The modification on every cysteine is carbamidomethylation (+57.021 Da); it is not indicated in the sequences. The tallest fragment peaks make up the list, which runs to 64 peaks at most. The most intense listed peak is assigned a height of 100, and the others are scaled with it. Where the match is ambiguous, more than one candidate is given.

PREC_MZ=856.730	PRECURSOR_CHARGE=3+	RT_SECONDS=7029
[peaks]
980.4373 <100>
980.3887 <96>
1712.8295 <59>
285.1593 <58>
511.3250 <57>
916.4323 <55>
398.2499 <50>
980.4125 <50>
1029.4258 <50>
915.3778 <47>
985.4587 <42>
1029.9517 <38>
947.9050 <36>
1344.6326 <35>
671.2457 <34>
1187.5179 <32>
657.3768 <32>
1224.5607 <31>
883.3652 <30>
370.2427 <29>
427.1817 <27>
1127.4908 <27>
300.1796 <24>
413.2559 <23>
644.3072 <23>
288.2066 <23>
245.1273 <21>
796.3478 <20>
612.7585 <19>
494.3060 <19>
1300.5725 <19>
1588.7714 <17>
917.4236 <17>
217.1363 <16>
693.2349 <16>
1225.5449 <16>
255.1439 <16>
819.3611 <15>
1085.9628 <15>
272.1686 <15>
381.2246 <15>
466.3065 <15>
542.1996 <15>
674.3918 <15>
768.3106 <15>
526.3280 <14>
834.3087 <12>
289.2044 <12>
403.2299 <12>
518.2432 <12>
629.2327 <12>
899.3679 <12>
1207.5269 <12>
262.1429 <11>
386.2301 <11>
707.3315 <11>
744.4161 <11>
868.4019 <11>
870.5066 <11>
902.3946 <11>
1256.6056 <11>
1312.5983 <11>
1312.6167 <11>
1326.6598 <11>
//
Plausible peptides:
* GNLIIYPVDDDEPFPSMM(+15.99)DDLR (0.65)
* GNLIIYPVDDDEPFPSM(+15.99)MDDLR (0.35)
Measured neutral mass: 2567.168 Da
Fragment ions for the first candidate: 285.1593 = b(3), 511.3250 = b(5), 980.4125 = y(8), 1029.4258 = y(17)++, 947.9050 = y(16)++, 1344.6326 = b(12), 1224.5607 = y(10), 883.3652 = y(7), 427.1817 = int(PVDD), 1127.4908 = y(9), 288.2066 = y(2), 796.3478 = y(6), 494.3060 = b(5)-NH3, 1588.7714 = b(14), 1085.9628 = y(18)++, 674.3918 = b(6), 403.2299 = y(3), 899.3679 = y(15)++, 1207.5269 = y(10)-NH3, 870.5066 = b(8)

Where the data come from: The sample comes from Fasciola hepatica. Digestion protease: trypsin.